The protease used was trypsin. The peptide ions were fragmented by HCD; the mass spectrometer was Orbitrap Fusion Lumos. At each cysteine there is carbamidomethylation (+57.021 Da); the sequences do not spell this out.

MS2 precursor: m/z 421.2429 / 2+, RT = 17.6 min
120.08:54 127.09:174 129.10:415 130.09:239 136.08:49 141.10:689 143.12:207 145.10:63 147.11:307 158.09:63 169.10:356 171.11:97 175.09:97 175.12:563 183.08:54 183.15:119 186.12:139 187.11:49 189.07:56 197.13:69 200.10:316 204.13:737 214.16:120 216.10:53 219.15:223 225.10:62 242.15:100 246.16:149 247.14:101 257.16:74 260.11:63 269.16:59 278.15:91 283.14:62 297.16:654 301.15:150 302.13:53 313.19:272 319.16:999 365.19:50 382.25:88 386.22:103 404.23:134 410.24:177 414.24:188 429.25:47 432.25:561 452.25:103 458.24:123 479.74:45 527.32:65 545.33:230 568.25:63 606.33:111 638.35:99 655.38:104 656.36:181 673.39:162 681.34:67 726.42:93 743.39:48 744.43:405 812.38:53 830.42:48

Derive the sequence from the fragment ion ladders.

The precursor ion at m/z 421.2429 carries charge 2+, so its neutral mass is 840.471 Da.

y ladder as read from the C-terminus, with water plus a proton (19.018) as the base:
y1 147.11: +128.09 = K
y2 204.13: +57.02 = G
y3 319.16: +115.03 = D
y4 432.25: +113.09 = L/I
y5 545.33: +113.08 = L/I
y6 673.39: +128.06 = Q
y7 744.43: +71.04 = A
Remainder from the last y ion to MH+: 97.05 = P

b ladder from the N-terminus, baseline proton = 1.007:
b2 169.10: +168.09 = a gap, perhaps A + P
b3 297.16: +128.06 = Q
b4 410.24: +113.08 = L/I
b6 638.35: +228.11 = a gap, perhaps D + L/I, or E + V, or M + P
Beyond the last b ion, up to the whole peptide (MH+, less water): 185.12 = a gap, perhaps G + K

Record: peptide PAQILDGK, matched; mass 840.471 Da, calculated. Caveat: nothing in these steps tells L from I.

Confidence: 0.99
Fragment annotation: 129.10 [y1-H2O], 130.09 [y1-NH3], 141.10 [a2], 147.11 [y1], 169.10 [b2], 186.12 [y2-H2O], 187.11 [y2-NH3], 200.10 [internal-AQ], 204.13 [y2], 214.16 [internal-QI-CO], 242.15 [internal-QI], 269.16 [a3], 297.16 [b3], 301.15 [y3-H2O], 302.13 [y3-NH3], 313.19 [internal-AQI], 319.16 [y3], 382.25 [a4], 410.24 [b4], 414.24 [y4-H2O], 432.25 [y4], 527.32 [y5-H2O], 545.33 [y5], 638.35 [b6], 655.38 [y6-H2O], 656.36 [y6-NH3], 673.39 [y6], 726.42 [y7-H2O], 744.43 [y7]